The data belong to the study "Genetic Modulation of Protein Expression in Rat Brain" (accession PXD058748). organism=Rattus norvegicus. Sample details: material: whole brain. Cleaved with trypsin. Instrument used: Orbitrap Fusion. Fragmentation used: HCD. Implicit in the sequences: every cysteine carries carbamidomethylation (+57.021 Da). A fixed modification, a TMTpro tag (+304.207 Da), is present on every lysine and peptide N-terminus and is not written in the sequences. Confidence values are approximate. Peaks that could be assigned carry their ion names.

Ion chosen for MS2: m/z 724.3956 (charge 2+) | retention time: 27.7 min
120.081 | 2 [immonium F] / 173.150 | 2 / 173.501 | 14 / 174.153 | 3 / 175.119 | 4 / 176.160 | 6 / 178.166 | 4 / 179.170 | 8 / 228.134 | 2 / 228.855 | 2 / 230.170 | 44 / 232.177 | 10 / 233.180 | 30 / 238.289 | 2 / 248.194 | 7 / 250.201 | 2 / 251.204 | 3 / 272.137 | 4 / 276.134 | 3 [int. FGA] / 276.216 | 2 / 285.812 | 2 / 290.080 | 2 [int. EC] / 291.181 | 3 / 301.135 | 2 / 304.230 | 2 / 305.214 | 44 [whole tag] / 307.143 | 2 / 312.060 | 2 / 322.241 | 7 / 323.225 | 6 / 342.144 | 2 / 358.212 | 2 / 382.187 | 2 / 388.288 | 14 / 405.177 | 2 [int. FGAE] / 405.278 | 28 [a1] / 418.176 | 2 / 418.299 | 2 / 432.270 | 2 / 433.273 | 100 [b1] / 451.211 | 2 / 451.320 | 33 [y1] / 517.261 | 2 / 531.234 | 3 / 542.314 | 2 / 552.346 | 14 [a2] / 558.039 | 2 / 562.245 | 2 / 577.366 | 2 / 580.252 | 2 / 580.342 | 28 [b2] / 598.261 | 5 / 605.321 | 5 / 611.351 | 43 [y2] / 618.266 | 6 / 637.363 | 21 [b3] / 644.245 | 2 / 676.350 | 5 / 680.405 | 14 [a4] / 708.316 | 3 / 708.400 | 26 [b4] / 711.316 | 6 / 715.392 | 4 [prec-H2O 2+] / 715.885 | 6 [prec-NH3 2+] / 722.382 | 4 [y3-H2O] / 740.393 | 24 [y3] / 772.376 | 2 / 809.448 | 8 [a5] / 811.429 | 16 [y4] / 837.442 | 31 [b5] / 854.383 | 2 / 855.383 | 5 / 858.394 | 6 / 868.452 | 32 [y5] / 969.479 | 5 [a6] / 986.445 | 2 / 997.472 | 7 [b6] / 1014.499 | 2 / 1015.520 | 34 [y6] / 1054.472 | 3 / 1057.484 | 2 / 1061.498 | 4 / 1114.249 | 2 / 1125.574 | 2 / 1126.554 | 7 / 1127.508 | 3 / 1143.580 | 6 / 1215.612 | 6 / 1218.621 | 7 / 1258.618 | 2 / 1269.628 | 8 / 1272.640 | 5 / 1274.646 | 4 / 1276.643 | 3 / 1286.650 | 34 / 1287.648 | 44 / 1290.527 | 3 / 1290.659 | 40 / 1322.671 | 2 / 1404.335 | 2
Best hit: QFGAECK
P(correct): 99%
Neutral mass: 1446.777 Da; Stretches of unproven order: none